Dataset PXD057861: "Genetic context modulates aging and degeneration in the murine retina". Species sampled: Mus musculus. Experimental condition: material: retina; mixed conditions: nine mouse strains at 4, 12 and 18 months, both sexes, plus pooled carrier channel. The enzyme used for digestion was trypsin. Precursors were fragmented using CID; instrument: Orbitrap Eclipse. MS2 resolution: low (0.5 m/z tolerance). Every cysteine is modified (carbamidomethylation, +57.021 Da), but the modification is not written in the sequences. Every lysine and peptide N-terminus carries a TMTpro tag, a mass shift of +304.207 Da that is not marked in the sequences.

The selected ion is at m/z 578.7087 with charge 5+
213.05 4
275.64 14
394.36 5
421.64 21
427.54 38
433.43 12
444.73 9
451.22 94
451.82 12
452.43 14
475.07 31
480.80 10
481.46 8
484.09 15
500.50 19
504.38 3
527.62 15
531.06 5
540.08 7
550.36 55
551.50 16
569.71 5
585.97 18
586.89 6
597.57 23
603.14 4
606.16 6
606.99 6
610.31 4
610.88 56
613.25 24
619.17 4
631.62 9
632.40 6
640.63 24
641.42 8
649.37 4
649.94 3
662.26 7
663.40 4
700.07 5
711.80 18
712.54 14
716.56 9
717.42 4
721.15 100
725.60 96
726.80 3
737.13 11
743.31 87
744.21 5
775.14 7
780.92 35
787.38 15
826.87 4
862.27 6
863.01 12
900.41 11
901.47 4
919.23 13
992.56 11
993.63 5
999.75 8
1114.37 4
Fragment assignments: y1 +K 451.22, y2 +V 550.36, y2++ 275.64, y6++ 527.62, y10++ 725.60, b7++ 540.08, b8++ +D 597.57, b10++ +SC 721.15, b12++ +PD 826.87, b14++ +AL 919.23, b15++ +F 992.56, b17++ +NE 1114.37, y1-H2O 433.43, y10-H2O++ 716.56, b10-H2O++ 711.80, y2 13C 551.50
Call: AAHVFFTDSCPDALFNELVK (confident, 99%)
PTMs: only the fixed ones | Calculated mass: 2888.5028 Da | Precursor mass error: +1.5 ppm | Bond coverage: 9 of 19 | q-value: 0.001